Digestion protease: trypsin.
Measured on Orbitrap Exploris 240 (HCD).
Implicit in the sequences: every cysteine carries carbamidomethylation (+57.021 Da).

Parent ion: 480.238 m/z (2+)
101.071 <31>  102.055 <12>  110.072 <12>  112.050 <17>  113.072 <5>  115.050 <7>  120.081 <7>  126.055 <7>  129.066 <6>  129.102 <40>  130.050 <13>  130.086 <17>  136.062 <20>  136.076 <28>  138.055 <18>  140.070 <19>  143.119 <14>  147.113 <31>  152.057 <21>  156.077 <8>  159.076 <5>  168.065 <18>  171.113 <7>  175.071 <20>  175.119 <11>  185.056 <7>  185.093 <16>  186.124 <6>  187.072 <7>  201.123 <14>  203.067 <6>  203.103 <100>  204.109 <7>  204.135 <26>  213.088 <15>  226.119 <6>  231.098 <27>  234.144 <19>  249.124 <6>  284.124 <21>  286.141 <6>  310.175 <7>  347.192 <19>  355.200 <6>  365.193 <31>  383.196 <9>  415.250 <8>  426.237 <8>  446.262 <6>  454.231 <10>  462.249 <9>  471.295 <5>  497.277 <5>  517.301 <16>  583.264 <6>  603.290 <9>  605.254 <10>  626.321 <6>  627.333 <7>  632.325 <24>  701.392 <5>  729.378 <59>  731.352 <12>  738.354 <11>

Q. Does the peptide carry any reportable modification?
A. No, none.

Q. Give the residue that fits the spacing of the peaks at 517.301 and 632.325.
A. Delta = 115.024; match: aspartate (D) (residue mass 115.027).

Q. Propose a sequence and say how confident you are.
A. TEPDAVAEK (prob. 0.99)

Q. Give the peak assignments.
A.
102.055: imm E
129.102: y1-H2O
130.086: y1-NH3
147.113: y1
203.103: a2
213.088: b2-H2O
231.098: b2
284.124: int. PDA
286.141: int. DAV
347.192: y3
365.193: y7++
383.196: int. PDAV
446.262: y4
454.231: int. PDAVA
517.301: y5
632.325: y6
729.378: y7

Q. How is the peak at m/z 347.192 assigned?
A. Ion: y3. m/z: 347.192. Corresponds to the last 3 residues (AEK), charge 1+.

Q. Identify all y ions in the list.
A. y1, y3, y4, y5, y6 and y7.

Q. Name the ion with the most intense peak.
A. For m/z 203.103, the assignment is a2: the first 2 residues (TE), charge 1+, minus CO.

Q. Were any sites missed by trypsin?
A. No site was missed.